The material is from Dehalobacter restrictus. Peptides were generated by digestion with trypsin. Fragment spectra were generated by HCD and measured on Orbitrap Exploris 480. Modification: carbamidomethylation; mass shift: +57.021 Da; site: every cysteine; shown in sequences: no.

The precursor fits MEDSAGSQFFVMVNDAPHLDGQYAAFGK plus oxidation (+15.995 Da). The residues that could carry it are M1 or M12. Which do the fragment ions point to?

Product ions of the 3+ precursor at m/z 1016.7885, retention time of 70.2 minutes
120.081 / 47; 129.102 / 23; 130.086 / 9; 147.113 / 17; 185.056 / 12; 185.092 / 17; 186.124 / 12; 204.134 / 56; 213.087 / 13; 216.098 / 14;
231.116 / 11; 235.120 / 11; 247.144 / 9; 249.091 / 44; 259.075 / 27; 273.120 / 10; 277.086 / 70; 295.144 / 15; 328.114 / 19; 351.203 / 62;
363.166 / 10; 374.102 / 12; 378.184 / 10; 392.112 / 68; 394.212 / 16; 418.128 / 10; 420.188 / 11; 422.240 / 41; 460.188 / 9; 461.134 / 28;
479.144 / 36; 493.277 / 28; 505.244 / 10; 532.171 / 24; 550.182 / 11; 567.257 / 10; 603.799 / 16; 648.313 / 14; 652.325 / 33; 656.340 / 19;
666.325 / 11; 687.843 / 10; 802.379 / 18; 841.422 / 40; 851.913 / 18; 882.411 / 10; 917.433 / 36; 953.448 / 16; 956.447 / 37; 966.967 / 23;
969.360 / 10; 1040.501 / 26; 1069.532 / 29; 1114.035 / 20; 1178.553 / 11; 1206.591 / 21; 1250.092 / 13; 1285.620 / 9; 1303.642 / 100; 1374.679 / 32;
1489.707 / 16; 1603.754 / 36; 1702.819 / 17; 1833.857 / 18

M1, not M12, is consistent with b(2) at 277.086, b(3) at 392.112 and b(4) at 479.144. The site is M1, that is, M(ox)EDSAGSQFFVMVNDAPHLDGQYAAFGK.

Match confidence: very high
Identified fragments: 120.081 Imm-F; 129.102 y(1)-18; 130.086 y(1)-17; 147.113 y(1); 186.124 y(2)-18; 204.134 y(2); 213.087 b(2)-64; 216.098 internal SQ; 231.116 internal VM; 235.120 internal PH; 247.144 y(5)(2+); 249.091 a(2); 259.075 b(2)-18; 273.120 internal GSQ; 277.086 b(2); 295.144 internal FF; 328.114 b(3)-64; 351.203 y(3); 363.166 internal SQF; 374.102 b(3)-18; 378.184 internal FVM; 392.112 b(3); 394.212 internal FFV; 420.188 internal GSQF; 422.240 y(4); 460.188 internal MVND; 461.134 b(4)-18; 479.144 b(4); 493.277 y(5); 532.171 b(5)-18; 550.182 b(5); 603.799 y(11)(2+); 648.313 internal PHLDGQ; 652.325 y(12)(2+); 656.340 y(6); 687.843 y(13)(2+); 802.379 y(15)(2+); 841.422 y(8); 851.913 y(16)(2+); 917.433 y(17)(2+); 956.447 y(9); 966.967 y(18)(2+); 969.360 b(9); 1040.501 y(19)(2+); 1069.532 y(10); 1114.035 y(20)(2+); 1206.591 y(11); 1250.092 y(23)(2+); 1285.620 y(24)(2+); 1303.642 y(12); 1374.679 y(13); 1489.707 y(14); 1603.754 y(15); 1702.819 y(16); 1833.857 y(17)